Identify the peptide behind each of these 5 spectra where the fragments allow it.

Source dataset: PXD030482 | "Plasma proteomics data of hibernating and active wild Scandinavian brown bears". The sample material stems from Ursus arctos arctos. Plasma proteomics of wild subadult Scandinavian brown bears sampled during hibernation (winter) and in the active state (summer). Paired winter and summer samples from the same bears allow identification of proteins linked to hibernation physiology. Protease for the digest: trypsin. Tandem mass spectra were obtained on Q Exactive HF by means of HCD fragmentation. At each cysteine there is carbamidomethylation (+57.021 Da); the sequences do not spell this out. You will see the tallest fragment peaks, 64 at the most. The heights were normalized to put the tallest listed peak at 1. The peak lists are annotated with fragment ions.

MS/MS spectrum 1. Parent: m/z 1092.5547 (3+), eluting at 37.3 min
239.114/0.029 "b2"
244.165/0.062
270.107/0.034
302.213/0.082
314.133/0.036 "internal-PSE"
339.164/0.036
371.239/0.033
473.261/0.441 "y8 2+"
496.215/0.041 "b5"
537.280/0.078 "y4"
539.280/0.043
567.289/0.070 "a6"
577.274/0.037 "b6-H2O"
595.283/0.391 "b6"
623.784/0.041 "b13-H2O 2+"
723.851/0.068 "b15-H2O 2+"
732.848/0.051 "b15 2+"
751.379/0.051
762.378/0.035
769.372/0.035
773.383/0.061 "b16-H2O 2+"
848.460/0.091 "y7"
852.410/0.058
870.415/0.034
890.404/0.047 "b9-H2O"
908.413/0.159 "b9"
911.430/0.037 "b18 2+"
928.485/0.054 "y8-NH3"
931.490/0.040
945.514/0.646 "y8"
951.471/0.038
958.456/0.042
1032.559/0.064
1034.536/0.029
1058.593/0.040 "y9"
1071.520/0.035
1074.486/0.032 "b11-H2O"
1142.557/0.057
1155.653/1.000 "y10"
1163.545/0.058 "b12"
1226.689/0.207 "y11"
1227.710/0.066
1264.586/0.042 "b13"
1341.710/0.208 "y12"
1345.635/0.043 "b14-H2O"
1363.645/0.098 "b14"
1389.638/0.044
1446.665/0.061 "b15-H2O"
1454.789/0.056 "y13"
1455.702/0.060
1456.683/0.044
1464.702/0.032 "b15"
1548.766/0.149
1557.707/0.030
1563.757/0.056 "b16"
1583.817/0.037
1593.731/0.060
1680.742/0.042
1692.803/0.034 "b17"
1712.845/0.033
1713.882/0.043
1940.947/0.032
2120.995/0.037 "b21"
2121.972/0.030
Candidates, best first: {"THEAGVPSEPSATVTVEELDAPLPPTLSFQR": "75%"}
Measured neutral mass: 3274.642 Da

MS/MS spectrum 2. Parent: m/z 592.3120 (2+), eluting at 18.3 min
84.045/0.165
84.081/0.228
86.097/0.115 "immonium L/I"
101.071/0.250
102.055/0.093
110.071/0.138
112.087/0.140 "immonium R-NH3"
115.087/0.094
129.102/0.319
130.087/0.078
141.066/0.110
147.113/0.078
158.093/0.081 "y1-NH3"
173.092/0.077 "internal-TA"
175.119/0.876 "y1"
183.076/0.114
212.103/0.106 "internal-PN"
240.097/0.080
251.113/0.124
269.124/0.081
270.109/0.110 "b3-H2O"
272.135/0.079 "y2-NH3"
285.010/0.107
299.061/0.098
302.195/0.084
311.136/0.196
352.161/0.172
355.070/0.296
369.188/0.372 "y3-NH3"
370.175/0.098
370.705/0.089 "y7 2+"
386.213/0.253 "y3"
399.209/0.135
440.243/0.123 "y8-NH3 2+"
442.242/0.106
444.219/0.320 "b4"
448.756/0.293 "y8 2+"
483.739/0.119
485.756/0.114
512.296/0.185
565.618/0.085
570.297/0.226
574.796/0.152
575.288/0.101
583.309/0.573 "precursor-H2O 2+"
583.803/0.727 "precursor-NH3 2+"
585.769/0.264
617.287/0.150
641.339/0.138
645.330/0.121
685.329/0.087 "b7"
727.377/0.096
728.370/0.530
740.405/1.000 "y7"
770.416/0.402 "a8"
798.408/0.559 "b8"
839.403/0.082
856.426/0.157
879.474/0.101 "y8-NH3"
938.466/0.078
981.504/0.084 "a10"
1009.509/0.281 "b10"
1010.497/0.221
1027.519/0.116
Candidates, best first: {"DTARPSGIPNR": "75%"}
Measured neutral mass: 1182.609 Da

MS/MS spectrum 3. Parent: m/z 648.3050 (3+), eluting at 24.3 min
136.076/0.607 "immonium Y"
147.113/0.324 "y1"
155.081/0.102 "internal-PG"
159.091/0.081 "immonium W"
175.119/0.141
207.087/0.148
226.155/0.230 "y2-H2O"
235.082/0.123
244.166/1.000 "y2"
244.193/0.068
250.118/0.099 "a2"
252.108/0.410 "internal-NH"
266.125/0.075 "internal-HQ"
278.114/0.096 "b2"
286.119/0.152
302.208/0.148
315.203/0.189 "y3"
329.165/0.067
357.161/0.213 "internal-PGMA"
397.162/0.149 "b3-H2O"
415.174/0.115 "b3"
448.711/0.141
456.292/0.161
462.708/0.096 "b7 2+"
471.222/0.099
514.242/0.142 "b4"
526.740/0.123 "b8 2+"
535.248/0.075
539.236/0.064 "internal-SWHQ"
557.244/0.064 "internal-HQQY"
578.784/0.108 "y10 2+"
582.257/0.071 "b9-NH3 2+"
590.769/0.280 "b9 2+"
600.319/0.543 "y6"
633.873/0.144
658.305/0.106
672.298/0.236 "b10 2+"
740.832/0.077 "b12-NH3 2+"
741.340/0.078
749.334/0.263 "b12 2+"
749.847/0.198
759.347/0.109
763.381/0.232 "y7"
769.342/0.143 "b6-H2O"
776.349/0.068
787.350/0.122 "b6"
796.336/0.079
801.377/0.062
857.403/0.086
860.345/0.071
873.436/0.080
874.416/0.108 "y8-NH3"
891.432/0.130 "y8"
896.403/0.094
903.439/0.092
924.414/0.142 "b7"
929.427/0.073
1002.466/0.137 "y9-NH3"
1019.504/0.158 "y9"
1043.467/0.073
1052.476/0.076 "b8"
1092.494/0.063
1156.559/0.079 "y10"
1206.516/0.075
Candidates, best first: {"YNHVSWHQQYPGMAPK": "75%"}
Measured neutral mass: 1941.893 Da

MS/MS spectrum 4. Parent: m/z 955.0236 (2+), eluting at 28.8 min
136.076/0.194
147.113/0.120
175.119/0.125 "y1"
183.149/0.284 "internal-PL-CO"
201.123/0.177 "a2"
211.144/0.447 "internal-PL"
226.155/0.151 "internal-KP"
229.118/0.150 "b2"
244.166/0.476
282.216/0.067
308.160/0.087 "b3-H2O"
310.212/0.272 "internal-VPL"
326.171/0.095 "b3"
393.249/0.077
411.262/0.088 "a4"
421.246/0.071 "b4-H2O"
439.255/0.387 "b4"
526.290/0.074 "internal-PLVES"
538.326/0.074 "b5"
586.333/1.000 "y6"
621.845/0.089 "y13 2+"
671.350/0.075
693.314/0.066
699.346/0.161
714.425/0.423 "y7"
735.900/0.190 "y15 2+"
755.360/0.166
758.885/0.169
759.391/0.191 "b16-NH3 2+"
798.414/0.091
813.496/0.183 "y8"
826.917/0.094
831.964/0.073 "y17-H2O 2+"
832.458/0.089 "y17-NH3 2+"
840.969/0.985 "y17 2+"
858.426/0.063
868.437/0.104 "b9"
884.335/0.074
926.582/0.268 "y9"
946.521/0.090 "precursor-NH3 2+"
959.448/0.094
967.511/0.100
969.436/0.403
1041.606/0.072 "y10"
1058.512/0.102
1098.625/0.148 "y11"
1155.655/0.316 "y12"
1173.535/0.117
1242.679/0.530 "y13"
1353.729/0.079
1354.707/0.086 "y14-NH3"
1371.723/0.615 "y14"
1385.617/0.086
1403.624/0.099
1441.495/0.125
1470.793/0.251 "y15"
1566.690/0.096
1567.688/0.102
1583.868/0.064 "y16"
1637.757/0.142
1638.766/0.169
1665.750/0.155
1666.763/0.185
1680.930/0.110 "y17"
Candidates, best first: {"EVPLVESGGDLVKPGGSLR": "75%"}
Measured neutral mass: 1908.033 Da

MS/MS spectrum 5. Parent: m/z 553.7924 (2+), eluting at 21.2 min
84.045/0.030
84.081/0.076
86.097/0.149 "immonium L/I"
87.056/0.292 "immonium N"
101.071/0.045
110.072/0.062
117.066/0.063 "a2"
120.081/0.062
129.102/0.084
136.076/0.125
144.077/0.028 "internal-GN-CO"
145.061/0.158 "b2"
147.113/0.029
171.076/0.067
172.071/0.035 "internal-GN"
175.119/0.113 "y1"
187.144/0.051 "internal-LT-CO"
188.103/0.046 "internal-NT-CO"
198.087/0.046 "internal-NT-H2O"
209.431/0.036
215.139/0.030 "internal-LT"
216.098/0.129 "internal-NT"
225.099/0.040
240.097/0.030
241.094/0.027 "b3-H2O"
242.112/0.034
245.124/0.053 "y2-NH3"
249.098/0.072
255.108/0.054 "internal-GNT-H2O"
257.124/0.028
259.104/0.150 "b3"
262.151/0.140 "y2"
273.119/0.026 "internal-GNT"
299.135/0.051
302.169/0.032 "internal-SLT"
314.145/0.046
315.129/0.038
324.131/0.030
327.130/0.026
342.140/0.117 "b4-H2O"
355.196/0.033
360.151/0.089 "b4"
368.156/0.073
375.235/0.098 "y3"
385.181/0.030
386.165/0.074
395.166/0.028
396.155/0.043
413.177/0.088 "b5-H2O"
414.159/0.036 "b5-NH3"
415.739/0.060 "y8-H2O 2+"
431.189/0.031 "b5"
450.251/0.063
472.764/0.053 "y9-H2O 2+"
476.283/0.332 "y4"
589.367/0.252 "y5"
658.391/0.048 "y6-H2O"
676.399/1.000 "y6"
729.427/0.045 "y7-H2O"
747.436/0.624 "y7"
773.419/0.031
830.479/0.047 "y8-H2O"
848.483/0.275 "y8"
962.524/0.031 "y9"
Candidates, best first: {"SGNTASLTISR": "75%"}
Measured neutral mass: 1105.570 Da